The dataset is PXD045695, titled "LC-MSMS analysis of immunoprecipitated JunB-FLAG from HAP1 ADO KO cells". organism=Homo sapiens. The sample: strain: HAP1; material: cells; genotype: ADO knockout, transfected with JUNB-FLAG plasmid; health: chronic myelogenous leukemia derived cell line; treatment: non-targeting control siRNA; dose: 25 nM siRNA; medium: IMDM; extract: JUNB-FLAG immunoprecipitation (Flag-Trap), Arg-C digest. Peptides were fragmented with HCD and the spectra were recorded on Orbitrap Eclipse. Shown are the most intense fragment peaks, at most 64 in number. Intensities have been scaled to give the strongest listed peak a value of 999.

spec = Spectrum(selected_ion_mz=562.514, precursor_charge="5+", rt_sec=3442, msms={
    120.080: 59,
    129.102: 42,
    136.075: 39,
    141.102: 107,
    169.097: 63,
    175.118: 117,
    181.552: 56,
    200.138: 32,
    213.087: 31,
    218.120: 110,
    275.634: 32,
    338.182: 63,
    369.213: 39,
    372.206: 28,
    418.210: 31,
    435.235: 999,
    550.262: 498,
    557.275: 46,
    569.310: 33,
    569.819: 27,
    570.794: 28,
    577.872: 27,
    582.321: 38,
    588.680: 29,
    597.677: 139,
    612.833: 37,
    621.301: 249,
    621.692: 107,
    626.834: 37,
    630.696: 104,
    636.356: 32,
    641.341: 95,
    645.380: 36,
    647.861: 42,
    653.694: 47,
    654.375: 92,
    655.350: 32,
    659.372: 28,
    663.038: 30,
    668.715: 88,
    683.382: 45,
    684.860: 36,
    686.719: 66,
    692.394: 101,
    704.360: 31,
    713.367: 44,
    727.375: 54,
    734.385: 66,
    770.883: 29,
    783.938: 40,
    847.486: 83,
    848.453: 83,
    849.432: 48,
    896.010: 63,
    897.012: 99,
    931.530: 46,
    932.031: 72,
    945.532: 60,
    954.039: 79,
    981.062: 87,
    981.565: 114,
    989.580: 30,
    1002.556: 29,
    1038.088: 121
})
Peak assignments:
| m/z | ion |
|---|---|
| 136.075 | imm Y |
| 141.102 | a2 |
| 169.097 | b2 |
| 175.118 | y1 |
| 213.087 | int DP |
| 218.120 | y3^2 |
| 275.634 | y4^2 |
| 338.182 | y2 |
| 369.213 | int PSLA |
| 418.210 | y3-NH3 |
| 435.235 | y3 |
| 550.262 | y4 |
| 582.321 | int PSLAVN |
| 597.677 | b17^3 |
| 621.301 | y5 |
| 626.834 | b12^2 |
| 654.375 | b19^3 |
| 683.382 | b13^2 |
| 692.394 | b20^3 |
| 734.385 | y6 |
| 896.010 | b17^2 |
| 931.530 | b18^2 |
| 932.031 | b18^2+i |
| 981.062 | b19^2 |
| 981.565 | b19^2+i |
| 1038.088 | b20^2 |
Best hit: APGGLSLHDYKLLKPSLAVNLADPYR
Conf.: 90%
Formula: C129H206N34O36 | Share of listed intensity explained: 64% | Bonds covered: 12 of 25 | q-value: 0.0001 | Species: Homo sapiens | Measured neutral mass: 2807.534 Da | Order not shown by the fragments: A1-P2, G3-L12, K14-L17